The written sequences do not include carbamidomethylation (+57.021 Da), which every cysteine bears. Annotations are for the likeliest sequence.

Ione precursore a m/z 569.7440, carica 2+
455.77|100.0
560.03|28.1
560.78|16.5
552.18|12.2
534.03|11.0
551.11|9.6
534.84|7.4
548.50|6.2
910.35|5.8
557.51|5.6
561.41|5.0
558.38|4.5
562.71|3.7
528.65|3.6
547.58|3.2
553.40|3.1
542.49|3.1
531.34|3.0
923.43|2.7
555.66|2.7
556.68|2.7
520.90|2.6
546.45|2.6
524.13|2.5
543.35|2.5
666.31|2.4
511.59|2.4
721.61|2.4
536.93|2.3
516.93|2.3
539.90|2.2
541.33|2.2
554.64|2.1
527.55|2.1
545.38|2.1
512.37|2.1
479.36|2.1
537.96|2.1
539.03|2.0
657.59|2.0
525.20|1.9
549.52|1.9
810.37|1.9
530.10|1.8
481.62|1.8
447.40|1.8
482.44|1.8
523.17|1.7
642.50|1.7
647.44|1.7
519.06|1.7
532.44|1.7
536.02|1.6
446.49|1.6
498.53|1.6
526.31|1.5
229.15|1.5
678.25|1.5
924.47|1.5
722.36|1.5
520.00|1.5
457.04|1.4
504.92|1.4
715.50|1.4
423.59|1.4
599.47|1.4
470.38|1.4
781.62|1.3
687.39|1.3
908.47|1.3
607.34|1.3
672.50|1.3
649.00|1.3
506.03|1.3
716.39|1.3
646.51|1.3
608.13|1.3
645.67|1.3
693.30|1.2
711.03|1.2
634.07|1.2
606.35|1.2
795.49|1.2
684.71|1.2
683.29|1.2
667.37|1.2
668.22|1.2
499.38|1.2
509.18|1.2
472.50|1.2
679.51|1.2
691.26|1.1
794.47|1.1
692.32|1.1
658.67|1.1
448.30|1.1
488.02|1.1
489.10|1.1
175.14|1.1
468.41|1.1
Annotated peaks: 455.77 (y(7)++), 560.78 (precursor-H2O++), 551.11 (y(4)), 910.35 (y(7)), 666.31 (y(5)), 667.37 (y(5) isotope)
Candidate peptides: {"EVPM(+15.99)DDNFR": "85%"}
Modifications: oxidation on M4 | Formula: C47H71N13O18S | Matched intensity: 37% | Bond coverage: 3 of 8 | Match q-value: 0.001 | Neutral mass: 1137.473 Da

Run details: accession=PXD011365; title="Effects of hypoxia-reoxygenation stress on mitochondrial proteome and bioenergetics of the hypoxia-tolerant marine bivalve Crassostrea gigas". The origin of the sample is Magallana gigas. The sample: material: gill mitochondria; extract: phosphoprotein-enriched mitochondrial proteins. Peptides were produced with trypsin as the protease. Low-resolution MS/MS; allow 0.5 m/z on fragment masses.